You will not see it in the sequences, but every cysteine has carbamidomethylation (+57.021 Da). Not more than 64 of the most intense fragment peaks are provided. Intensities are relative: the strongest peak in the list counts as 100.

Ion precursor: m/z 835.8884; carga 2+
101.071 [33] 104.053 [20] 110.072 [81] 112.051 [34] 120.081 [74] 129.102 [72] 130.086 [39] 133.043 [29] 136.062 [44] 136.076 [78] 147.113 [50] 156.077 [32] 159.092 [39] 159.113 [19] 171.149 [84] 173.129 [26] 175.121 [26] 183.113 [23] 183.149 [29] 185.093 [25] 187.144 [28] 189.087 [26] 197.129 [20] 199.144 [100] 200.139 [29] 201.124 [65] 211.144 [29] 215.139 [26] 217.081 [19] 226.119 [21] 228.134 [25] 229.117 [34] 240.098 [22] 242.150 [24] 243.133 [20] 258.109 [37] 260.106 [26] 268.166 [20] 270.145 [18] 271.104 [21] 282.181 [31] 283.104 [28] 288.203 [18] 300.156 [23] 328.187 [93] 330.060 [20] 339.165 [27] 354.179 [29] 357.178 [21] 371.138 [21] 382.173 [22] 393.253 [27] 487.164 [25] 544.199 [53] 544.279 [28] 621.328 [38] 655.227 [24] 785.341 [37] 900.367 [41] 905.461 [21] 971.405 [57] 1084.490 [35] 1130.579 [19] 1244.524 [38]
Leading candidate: VVEVCLADLQGSEDH, secure, 99%
Modifications: only the fixed ones | Chemical formula: C69H111N19O27S | Calculated monoisotopic mass: 1669.7618 Da | Precursor error: +0.3 ppm | Matched intensity: 36% | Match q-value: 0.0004 | Residues the ladder does not order: L9-Q10, G11-E13
Peaks accounted for:
199.14	b2
328.19	b3
171.15	a2
110.07	imm H
971.41	y9
544.20	y5
900.37	y8
1244.52	y11
785.34	y7
1084.49	y10
101.07	imm Q
156.08	y1
133.04	imm C(cam)
655.23	y6-NH3
300.16	int LAD
357.18	int DLQ
271.10	y2

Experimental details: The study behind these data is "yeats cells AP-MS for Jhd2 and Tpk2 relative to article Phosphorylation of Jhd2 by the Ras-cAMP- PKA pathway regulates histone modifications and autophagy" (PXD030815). The sample under study is from Saccharomyces cerevisiae. Protease: trypsin. Instrument used: Q Exactive HF. Fragmentation used: HCD.